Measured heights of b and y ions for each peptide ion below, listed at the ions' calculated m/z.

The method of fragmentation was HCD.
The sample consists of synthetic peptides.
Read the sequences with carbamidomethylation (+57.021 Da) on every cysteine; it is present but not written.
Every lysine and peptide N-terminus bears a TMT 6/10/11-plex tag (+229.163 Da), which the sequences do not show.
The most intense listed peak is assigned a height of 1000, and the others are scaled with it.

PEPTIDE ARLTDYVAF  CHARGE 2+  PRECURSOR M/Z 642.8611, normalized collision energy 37
166.086: 170 y1, 237.123: 90 y2, 393.737: 1000 b5²⁺, 475.269: 350 b6²⁺, 524.803: 240 b7²⁺, 560.322: 130 b8²⁺, 786.467: 290 b5, 949.530: 190 b6, 1048.599: 60 b7, 1119.636: 20 b8

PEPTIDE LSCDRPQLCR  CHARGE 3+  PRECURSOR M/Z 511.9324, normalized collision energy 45
175.119: 1000 y1, 335.150: 180 y2, 337.176: 60 y5²⁺, 343.254: 400 b1, 415.227: 260 y6²⁺, 430.286: 310 b2, 431.226: 170 b5²⁺, 448.234: 240 y3, 479.753: 30 b6²⁺, 543.782: 140 b7²⁺,
576.292: 210 y4, 590.317: 140 b3, 596.271: 90 y9²⁺, 673.345: 910 y5, 705.344: 360 b4

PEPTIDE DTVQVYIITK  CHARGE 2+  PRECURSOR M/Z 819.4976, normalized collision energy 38
345.197: 550 b1, 376.276: 540 y1, 446.245: 620 b2, 477.323: 720 y2, 545.313: 510 b3, 590.407: 540 y3, 673.372: 1000 b4, 703.492: 300 y4, 772.440: 620 b5, 866.555: 400 y5,
935.504: 460 b6, 965.623: 150 y6, 1048.588: 250 b7, 1093.682: 100 y7, 1161.672: 90 b8, 1192.750: 30 y8, 1262.719: 20 b9, 1293.798: 30 y9

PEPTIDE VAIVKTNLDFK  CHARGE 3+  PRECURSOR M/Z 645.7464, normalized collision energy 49
329.239: 730 b1, 376.276: 320 y1, 400.276: 1000 b2, 513.360: 480 b3, 523.344: 390 y2, 592.892: 40 b7²⁺, 612.428: 160 b4, 638.371: 90 y3, 706.948: 20 b9²⁺, 711.940: 10 y8²⁺,
751.455: 30 y4, 865.498: 30 y5, 966.546: 40 y6

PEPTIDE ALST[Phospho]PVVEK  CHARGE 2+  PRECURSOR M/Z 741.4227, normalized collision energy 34
301.207: 370 b1, 376.276: 390 y1, 400.758: 20 y5²⁺, 414.291: 380 b2, 501.323: 120 b3, 505.318: 200 y2, 604.387: 200 y3, 703.455: 40 y4, 800.508: 1000 y5, 878.459: 30 b6,
1068.554: 20 y7

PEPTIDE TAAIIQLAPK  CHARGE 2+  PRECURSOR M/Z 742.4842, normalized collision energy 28
331.218: 90 b1, 376.276: 70 y1, 402.255: 110 b2, 473.328: 1000 y2, 544.366: 370 y3, 586.376: 400 b4, 657.450: 190 y4, 699.460: 330 b5, 785.508: 230 y5, 827.519: 250 b6,
898.592: 210 y6, 940.603: 260 b7, 1011.640: 480 b8, 1082.714: 50 y8, 1153.751: 40 y9

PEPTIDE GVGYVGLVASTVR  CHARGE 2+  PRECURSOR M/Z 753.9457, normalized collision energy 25
175.119: 1000 y1, 287.192: 300 b1, 386.260: 780 b2, 443.282: 190 b3, 462.267: 110 y4, 533.304: 140 y5, 606.345: 470 b4, 705.413: 300 b5, 762.435: 200 b6, 802.478: 410 y8,
875.519: 300 b7, 901.547: 230 y9, 974.587: 190 b8, 1064.610: 160 y10, 1121.631: 440 y11

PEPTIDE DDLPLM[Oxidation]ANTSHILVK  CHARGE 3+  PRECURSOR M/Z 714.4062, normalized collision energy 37
345.197: 50 b1, 376.276: 470 y1, 419.789: 120 y5²⁺, 460.224: 310 b2, 463.305: 40 y6²⁺, 475.344: 460 y2, 513.829: 20 y7²⁺, 570.851: 20 y8²⁺, 573.308: 440 b3, 588.428: 1000 y3,
606.369: 30 y9²⁺, 670.361: 70 b4, 701.512: 500 y4, 720.853: 80 b11²⁺, 777.395: 40 b12²⁺, 783.445: 320 b5, 784.955: 20 y12²⁺, 833.937: 20 b13²⁺, 838.571: 140 y5, 883.471: 10 b14²⁺,
925.603: 90 y6, 930.480: 80 b6, 1001.518: 40 b7, 1026.651: 40 y7, 1115.560: 30 b8, 1140.694: 20 y8, 1216.608: 30 b9, 1303.640: 50 b10

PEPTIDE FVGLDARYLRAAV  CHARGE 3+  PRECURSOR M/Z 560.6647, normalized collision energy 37
377.239: 90 b1, 416.262: 70 y4, 460.277: 1000 y8²⁺, 476.307: 50 b2, 494.793: 30 b7²⁺, 529.346: 50 y5, 533.328: 90 b3, 576.324: 10 b8²⁺, 632.866: 20 b9²⁺, 652.378: 10 y12²⁺,
692.409: 80 y6, 746.435: 10 b11²⁺, 761.440: 350 b5, 832.477: 20 b6

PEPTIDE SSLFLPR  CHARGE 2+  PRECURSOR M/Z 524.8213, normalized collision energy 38
175.119: 494 y1, 272.172: 410 y2, 317.202: 157 b1, 385.256: 84 y3, 404.234: 193 b2, 517.318: 759 b3, 532.324: 96 y4, 645.408: 60 y5, 664.387: 1000 b4, 732.440: 120 y6,
777.471: 410 b5